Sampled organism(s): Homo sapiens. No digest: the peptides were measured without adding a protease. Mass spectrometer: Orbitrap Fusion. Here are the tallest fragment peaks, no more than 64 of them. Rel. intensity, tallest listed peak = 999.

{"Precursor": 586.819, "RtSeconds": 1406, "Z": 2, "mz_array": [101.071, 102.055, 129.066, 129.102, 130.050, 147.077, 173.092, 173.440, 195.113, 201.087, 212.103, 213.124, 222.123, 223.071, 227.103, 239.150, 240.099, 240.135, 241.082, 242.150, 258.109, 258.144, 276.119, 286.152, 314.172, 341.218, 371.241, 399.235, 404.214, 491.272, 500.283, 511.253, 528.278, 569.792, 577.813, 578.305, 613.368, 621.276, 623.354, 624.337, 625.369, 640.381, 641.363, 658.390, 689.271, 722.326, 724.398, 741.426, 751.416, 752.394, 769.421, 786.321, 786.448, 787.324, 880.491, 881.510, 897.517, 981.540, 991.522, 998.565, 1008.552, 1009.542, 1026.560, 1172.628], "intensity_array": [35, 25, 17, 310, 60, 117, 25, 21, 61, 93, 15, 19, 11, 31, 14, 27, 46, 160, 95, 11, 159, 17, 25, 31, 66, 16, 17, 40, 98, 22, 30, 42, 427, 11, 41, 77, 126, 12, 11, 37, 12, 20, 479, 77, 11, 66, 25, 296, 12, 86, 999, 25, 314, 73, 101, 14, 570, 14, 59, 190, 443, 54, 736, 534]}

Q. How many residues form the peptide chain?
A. Its length is 9 residues.

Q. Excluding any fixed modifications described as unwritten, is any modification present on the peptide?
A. No modifications to list.

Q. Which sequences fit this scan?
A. RELELQKEQ
Confidence: very strong

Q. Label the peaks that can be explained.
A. 147.077 = y1+ | 276.119 = y2+ | 404.214 = y3+ | 286.152 = b2+ | 399.235 = b3+ | 528.278 = b4+ | 641.363 = b5+ | 769.421 = b6+ | 897.517 = b7+ | 1026.560 = b8+ | 129.066 = y1-H2O+ | 130.050 = y1-NH3+ | 258.109 = y2-H2O+ | 511.253 = b4-NH3+ | 623.354 = b5-H2O+ | 624.337 = b5-NH3+ | 751.416 = b6-H2O+ | 752.394 = b6-NH3+ | 880.491 = b7-NH3+ | 1008.552 = b8-H2O+ | 1009.542 = b8-NH3+ | 371.241 = a3+ | 500.283 = a4+ | 613.368 = a5+ | 741.426 = a6+ | 998.565 = a8+ | 577.813 = parent-H2O++ | 578.305 = parent-NH3++ | 1172.628 = parent+ | 240.135 = KE-H2O internal | 242.150 = LQ internal | 258.144 = KE internal | 101.071 = imm Q | 102.055 = imm E

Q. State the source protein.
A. Spectrin alpha chain, non-erythrocytic 1 (SPTAN1, Q13813), residues 2189 to 2197.

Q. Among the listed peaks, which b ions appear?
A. b2, b3, b4, b5, b6, b7 and b8.